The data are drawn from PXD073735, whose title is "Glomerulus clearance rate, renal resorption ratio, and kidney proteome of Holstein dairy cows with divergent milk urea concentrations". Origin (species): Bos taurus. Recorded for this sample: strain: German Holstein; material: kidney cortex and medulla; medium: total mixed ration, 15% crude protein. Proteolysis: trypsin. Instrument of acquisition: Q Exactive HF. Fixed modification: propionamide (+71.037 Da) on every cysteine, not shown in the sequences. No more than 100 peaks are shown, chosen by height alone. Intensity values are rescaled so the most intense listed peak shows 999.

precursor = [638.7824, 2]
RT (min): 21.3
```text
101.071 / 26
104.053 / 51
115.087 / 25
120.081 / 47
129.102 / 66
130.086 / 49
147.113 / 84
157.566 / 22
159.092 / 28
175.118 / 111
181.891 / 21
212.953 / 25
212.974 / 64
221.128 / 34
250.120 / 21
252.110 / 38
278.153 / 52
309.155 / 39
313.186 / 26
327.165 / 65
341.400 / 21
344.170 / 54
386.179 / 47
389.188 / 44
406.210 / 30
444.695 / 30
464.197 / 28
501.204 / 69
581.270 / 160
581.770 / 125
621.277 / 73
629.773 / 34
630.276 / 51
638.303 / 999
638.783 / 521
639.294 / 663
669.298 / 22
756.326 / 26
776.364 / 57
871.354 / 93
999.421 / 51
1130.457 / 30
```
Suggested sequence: DNRDPASDQMK
Conf.: 99%
Chemical formula: C49H81N17O21S
Precursor mass error: -0.9 ppm
Explained intensity: 41%
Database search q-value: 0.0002
From protein: Catalase (CAT, P00432)
Protein positions: 3-13
Species: Bos taurus
Precursor neutral mass: 1275.550 Da
Order not shown by the fragments: N2-R3, P5-A6
Ion assignments: 101.071 (imm. Q), 104.053 (imm. M), 129.102 (y1-H2O), 130.086 (y1-NH3), 147.113 (y1), 278.153 (y2), 386.179 (b3), 389.188 (y3-NH3), 406.210 (y3), 501.204 (b4), 581.270 (y10^2), 581.770 (y10^2 13C), 629.773 (precursor-H2O^2), 630.276 (precursor-NH3^2), 638.783 (precursor^2), 669.298 (b6), 756.326 (b7), 776.364 (y7), 871.354 (b8), 999.421 (b9), 1130.457 (b10)